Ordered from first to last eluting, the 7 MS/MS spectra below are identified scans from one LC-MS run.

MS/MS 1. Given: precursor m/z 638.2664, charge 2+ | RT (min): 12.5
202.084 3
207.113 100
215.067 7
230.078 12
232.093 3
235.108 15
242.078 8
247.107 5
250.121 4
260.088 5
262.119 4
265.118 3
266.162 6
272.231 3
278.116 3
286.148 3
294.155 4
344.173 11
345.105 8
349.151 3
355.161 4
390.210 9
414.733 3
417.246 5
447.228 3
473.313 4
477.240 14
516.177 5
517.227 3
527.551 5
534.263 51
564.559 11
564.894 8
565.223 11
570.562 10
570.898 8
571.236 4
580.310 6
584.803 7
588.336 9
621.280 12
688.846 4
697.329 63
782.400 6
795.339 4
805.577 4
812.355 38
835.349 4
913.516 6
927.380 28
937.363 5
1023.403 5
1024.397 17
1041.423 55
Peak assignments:
390.210	y3 +SQR
477.240	y4 +S
534.263	y5 +G
697.329	y6 +Y
812.355	y7 +D
927.380	y8 +D
1041.423	y9 +N
235.108	b2 +SF
349.151	b3 +N
286.148	y2-17
1024.397	y9-17
207.113	a2
202.084	internal ND-28
230.078	internal ND
232.093	internal GSS
262.119	internal FN
345.105	internal NDD
Best hit: SFNDDYGSSQR
Posterior probability: 99%
Other possibilities: n/a

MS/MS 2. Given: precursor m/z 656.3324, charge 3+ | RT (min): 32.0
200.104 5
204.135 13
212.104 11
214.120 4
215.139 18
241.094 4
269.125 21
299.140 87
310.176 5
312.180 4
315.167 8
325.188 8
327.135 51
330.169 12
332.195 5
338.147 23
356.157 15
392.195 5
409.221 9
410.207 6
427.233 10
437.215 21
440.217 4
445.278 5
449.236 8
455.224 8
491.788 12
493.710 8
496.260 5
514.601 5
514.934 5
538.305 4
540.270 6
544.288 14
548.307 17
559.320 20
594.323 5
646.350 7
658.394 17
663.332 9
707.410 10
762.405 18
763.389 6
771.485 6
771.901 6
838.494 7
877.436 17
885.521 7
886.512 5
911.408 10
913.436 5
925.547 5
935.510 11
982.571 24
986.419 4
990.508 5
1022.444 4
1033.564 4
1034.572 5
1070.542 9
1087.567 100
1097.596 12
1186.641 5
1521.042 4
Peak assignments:
312.180	y2 +HR
449.236	y3 +H
548.307	y4 +V
663.332	y5 +D
762.405	y6 +V
877.436	y7 +D
990.508	y8 +I
1087.567	y9 +P
544.288	y9^2
1186.641	y10 +V
514.601	y14^3
327.135	b2 +YY
1070.542	y9-17
299.140	a2
269.125	internal PGN
356.157	internal PGNS
455.224	internal PGNSV
540.270	internal PIDVD
514.934	y14^3 iso1
Best hit: YYVPGNSVPIDVDVHHR
Posterior probability: 99%
Other possibilities: n/a

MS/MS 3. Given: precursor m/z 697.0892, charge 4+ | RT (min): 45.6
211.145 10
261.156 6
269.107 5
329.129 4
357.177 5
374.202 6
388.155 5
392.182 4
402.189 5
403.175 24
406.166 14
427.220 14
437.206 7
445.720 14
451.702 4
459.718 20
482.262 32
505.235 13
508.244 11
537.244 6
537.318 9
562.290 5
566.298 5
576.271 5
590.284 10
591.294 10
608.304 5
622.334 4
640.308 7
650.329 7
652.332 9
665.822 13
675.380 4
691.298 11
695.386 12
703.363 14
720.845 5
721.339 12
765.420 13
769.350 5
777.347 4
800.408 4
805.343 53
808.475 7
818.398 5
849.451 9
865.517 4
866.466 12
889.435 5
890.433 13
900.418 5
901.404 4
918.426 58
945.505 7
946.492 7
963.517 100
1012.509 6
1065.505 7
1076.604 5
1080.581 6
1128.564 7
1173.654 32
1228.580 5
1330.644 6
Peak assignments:
566.298	y5
703.363	y6 +H
889.435	y7 +W
1330.644	y11
665.822	y11^2
918.426	y15^2
1065.505	b9
1228.580	b10 +Y
721.339	y12-17^2
Best hit: LKTEVTYDDYVQPAC[+57.0215]LWHANAYK
Posterior probability: 90%
Other possibilities: n/a
Probable second peptide in the scan: MHHVADNIPIPTLDYLNK [z=3] - y2 261.156, b2 269.107, b3 406.166, b4 505.235, b5 576.271, y5 652.332, b6 691.298, y6 765.420, b7 805.343, y7 866.466, y8 963.517, y9 1076.604, b10 1128.564, y10 1173.654

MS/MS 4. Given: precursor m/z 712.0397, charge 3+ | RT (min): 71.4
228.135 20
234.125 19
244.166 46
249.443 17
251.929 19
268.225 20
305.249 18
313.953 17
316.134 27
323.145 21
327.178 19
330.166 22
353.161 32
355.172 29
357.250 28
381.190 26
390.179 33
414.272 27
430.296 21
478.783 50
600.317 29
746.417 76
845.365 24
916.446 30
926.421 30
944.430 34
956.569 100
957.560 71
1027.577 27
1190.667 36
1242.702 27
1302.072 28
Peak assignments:
244.166	y2 +PK
357.250	y3 +L
746.417	y6 +NFQ
956.569	y8 +PI
478.783	y8^2
1027.577	y9 +A
1190.667	y10 +Y
330.166	b3 +TLD
845.365	b7
944.430	b8 +V
926.421	b8-18
916.446	a8
228.135	internal IN
390.179	internal NFQ
600.317	internal PINFQ
Best hit: TLDAEWEVYAPINFQLPK
Posterior probability: 90%
Other possibilities: n/a

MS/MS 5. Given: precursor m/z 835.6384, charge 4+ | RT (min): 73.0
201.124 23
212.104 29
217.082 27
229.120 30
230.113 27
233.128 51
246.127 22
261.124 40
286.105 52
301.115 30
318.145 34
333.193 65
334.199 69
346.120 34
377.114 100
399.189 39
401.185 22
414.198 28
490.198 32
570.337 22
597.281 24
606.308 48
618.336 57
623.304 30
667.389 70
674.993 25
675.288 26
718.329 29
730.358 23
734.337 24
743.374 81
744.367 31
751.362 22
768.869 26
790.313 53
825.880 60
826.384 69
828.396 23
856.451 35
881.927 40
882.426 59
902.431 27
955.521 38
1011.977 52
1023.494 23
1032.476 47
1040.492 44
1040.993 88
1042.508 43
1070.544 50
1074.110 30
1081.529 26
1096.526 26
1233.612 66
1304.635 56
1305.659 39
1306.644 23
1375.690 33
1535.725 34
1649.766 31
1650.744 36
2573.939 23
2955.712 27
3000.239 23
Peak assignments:
333.193	y2 +WK
606.308	y4 +C[+57.0215]I
743.374	y5 +H
856.451	y6 +L
955.521	y7 +V
1070.544	y8 +D
1233.612	y9 +Y
1304.635	y10 +A
1375.690	y11 +A
1535.725	y12 +C[+57.0215]
1649.766	y13 +N
881.927	y14^2 +L
1011.977	y16^2 +PY
674.993	y16^3
1040.492	y17^2 +G
217.082	b2 +TD
377.114	b3 +C[+57.0215]
490.198	b4 +L
675.288	b6 +GQ
790.313	b7 +D
301.115	internal GQD
318.145	internal GPY
346.120	internal NC[+57.0215]A
414.198	internal LGQD
882.426	y14^2 iso1
1040.993	y17^2 iso1
Best hit: TDC[+57.0215]LGQDLQTQGPYLNC[+57.0215]AAYDVLHC[+57.0215]IWK
Posterior probability: 99%
Other possibilities: n/a

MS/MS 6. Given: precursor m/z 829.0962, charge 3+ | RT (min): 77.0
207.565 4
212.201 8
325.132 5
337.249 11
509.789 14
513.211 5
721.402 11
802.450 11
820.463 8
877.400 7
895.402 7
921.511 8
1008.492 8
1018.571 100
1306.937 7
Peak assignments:
721.402	y6
820.463	y7 +V
921.511	y8 +T
1018.571	y9 +P
509.789	y9^2
895.402	b8
1008.492	b9 +L
877.400	b8-18
Best hit: ITSSETEFLWSSVPTVTQFIGR
Posterior probability: 90%
Other possibilities: n/a

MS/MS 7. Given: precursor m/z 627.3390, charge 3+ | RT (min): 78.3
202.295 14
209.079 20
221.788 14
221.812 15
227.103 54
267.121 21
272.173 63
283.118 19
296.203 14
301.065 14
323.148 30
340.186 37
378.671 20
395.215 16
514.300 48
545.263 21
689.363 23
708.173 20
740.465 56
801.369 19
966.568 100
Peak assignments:
272.173	y2 +PR
514.300	y4 +LE
740.465	y6 +IL
966.568	y8 +PE
801.369	b7
227.103	internal PE
340.186	internal IPE
Best hit: MPTGDWLIPEILLEPR
Posterior probability: 90%
Other possibilities: n/a

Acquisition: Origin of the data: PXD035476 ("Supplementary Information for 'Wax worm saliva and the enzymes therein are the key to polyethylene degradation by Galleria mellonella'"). Organism: Galleria mellonella. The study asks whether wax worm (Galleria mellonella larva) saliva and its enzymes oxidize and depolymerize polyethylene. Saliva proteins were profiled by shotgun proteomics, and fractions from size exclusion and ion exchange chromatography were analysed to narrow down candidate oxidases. Sample details: material: saliva; time: larva; medium: beeswax. Digest: trypsin. The instrument in this experiment was Q Exactive HF.